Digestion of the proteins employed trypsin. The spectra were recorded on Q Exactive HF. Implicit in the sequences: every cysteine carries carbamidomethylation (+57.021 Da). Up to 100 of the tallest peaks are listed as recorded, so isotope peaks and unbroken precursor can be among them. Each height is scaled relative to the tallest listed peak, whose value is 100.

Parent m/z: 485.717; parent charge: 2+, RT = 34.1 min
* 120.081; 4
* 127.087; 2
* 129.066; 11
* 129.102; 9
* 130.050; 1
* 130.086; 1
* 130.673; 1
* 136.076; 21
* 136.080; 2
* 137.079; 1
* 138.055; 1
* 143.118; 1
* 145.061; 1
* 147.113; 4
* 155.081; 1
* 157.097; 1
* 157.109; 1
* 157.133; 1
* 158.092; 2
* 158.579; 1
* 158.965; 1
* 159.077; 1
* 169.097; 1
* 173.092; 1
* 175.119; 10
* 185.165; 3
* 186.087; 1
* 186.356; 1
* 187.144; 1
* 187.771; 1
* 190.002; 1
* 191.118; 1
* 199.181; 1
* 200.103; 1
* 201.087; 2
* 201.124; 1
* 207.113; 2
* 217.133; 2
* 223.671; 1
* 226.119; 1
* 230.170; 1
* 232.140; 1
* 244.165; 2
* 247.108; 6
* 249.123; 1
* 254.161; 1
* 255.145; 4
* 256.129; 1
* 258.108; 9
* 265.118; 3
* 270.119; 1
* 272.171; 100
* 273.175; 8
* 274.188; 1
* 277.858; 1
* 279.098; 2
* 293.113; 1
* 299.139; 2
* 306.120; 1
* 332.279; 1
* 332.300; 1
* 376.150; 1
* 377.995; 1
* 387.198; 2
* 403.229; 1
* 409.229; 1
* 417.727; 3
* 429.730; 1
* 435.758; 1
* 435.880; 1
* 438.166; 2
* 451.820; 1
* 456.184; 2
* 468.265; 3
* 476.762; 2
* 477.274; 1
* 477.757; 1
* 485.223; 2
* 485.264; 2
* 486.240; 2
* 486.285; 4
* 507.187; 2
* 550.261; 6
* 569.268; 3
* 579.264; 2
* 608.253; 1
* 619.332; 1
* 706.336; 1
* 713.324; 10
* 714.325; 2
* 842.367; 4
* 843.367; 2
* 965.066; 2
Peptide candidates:
#1 GAEYYDPR	near certain, 99%
Modifications: none; Elemental formula: C43H59N11O15; Monoisotopic mass: 969.4192 Da; Explained intensity: 64%; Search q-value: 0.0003; Precursor neutral mass: 969.419 Da; Stretches of unproven order: G1-A2
Peak annotations: y1 +R at 175.119, y2 +P at 272.171, y3 +D at 387.198, y4 +Y at 550.261, y5 +Y at 713.324, y6 +E at 842.367, b2 +GA at 129.066, b3 +E at 258.108, y1-H2O at 157.109, y1-NH3 at 158.092, y2-H2O at 254.161, y2-NH3 at 255.145, internal AE-CO at 173.092, internal AE at 201.087, internal EY-CO at 265.118, internal YD at 279.098, internal EY at 293.113, internal YDP at 376.150, imm Y at 136.076, imm Y 13C at 137.079, y2 13C at 273.175, y5 13C at 714.325, y6 13C at 843.367